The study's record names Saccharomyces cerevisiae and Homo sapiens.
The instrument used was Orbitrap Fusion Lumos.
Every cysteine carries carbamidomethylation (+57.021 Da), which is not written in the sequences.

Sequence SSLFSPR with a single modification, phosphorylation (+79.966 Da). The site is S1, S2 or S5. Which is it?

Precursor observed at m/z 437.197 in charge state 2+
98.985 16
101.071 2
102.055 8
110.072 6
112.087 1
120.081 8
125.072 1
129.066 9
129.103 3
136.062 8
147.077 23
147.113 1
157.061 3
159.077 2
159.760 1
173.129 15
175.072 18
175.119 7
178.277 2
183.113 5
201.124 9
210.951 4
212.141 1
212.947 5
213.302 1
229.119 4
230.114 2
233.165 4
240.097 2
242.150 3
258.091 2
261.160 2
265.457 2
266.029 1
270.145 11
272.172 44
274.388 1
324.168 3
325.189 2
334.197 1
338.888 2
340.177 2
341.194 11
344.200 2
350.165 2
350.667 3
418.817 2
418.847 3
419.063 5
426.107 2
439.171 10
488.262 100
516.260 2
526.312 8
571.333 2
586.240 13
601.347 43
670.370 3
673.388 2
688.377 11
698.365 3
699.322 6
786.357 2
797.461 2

S5 accounts for b2 at 175.072, y3 at 439.171 and y4 at 586.240, which S2 cannot do. Looking at b2 at 175.072, y3 at 439.171 and y4 at 586.240, the match is with S5, not with S1. site: S5 | peptide: SSLFS[Phospho]PR.

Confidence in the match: almost certain, 99%
Peak assignments:
y1 +R	175.119
y2 +P	272.172
y3 +S[Phospho]	439.171
y4 +F	586.240
y5 +L	699.322
y5 2+	350.165
y6 +S	786.357
b2 +SS	175.072
y3-H3PO4	341.194
y4-H3PO4	488.262
y5-H3PO4	601.347
y6-H3PO4	688.377
b2-H2O	157.061
b3-H2O	270.145
a2	147.077
SL-CO internal	173.129
SL-H2O internal	183.113
SL internal	201.124
LF-CO internal	233.165
LF internal	261.160
R-NH3 immonium	112.087
F immonium	120.081